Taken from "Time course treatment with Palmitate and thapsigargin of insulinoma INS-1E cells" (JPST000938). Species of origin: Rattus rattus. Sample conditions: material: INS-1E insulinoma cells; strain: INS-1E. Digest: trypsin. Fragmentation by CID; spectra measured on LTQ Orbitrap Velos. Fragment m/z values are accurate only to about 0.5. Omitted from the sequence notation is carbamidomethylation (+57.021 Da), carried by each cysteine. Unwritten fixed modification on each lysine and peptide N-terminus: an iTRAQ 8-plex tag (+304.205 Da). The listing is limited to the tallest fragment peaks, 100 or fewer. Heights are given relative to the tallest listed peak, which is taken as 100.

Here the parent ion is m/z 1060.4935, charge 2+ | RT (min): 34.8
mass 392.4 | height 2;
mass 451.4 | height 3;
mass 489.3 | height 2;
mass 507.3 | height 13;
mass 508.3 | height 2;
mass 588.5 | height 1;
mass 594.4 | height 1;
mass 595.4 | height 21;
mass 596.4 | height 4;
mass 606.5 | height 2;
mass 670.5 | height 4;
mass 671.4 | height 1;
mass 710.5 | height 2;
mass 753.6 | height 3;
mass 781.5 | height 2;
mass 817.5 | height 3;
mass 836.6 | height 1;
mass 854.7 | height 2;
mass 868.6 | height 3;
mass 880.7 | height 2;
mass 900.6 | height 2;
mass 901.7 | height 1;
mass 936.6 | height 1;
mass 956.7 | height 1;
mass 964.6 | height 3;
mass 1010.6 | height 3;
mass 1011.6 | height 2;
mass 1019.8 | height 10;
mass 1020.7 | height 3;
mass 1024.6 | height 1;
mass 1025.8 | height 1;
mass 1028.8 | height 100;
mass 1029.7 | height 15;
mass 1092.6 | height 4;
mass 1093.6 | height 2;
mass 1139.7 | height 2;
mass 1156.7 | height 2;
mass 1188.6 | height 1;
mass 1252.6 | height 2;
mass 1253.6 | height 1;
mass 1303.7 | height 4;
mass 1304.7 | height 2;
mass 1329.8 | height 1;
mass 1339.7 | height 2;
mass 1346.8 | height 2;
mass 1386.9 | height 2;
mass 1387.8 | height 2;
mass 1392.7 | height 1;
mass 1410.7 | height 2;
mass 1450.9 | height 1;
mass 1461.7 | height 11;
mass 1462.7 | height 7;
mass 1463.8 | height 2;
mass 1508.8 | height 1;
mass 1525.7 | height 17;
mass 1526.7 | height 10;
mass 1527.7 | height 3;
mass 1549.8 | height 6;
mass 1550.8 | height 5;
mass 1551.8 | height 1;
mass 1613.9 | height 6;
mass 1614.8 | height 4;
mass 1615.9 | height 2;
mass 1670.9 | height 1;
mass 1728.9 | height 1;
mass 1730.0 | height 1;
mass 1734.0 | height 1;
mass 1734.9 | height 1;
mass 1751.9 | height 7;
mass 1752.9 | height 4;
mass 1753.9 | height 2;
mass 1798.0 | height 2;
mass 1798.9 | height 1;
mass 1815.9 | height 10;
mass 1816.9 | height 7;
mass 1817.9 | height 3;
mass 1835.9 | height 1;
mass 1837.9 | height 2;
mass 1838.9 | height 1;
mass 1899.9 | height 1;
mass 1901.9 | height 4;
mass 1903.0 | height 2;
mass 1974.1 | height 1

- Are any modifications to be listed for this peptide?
  Yes. Reportable: oxidation on M4.

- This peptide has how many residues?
  Its length is 13 residues.

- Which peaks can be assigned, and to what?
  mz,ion
1028.8,y7+
595.4,y3+
1525.7,b10+
1029.7,y7+ iso1
507.3,b2+
1526.7,b10+ iso1
1613.9,y11+
1303.7,y9+
1614.8,y11+ iso1
596.4,y3+ iso1
670.5,b3+
1092.6,b6+
1010.6,y7-H2O+
451.4,y1+
964.6,b5+
868.6,y6+
817.5,b4+
710.5,y4+
1252.6,b7+
781.5,y5+
508.3,b2+ iso1
1093.6,b6+ iso1
1410.7,b9+
1304.7,y9+ iso1
671.4,b3+ iso1
1253.6,b7+ iso1

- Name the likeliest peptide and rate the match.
  SDYM[+15.9949]FQCSADGSK 99%

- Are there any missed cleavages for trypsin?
  Zero missed sites.

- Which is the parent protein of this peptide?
  Glutathione synthetase (Gss, P46413, Rattus norvegicus), residues 126 to 138.

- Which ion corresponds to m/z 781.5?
  What appears at m/z 781.5 is y5+, namely the last 5 residues (ADGSK), charge 1+.

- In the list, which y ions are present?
  y1, y3, y4, y5, y6, y7, y9 and y11.